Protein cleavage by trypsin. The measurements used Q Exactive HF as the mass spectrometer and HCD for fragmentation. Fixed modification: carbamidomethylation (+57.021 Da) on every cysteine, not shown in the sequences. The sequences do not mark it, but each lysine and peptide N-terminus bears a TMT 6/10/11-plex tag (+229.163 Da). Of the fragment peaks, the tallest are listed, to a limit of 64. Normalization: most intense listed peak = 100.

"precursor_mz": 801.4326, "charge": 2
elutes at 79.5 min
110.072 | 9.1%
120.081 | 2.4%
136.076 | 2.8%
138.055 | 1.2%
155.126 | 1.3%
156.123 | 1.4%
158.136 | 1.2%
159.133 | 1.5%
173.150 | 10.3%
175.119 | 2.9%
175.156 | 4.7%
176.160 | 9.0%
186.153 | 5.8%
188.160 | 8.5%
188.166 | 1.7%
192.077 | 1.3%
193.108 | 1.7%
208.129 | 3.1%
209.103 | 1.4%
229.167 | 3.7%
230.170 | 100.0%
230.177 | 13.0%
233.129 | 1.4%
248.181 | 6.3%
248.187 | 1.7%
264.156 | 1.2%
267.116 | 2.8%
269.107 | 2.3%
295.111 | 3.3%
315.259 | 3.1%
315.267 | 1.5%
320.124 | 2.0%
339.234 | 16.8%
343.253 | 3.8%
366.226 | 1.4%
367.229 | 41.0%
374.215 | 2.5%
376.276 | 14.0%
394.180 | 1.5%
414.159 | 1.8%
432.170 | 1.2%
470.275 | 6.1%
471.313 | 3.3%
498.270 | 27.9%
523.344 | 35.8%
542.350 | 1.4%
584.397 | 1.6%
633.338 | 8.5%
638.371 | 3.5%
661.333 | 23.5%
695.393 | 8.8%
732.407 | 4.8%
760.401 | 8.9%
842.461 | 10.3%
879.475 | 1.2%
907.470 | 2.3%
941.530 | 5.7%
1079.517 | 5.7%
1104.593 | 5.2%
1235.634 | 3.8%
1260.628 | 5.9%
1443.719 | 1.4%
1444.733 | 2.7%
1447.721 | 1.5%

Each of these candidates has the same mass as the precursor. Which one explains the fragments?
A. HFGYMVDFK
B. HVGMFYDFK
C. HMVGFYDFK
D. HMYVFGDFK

It is D, HMYVFGDFK. Looking at matched b and y ions, we get 6 for A, 6 for B, 8 for C and 14 for D.

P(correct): 99%
Interpreted peaks:
230.170 whole tag
367.229 b1
523.344 y2
498.270 b2
661.333 b3
339.234 a1
376.276 y1
842.461 y5
110.072 imm H
760.401 b4
695.393 y4
633.338 a3
470.275 a2
941.530 y6
1079.517 b7
1104.593 y7
732.407 a4
1235.634 y8
638.371 y3
295.111 int(MY)
136.076 imm Y
267.116 int(MY-CO)
120.081 imm F
907.470 b5
320.124 int(FGD)
394.180 int(MYV)
879.475 a5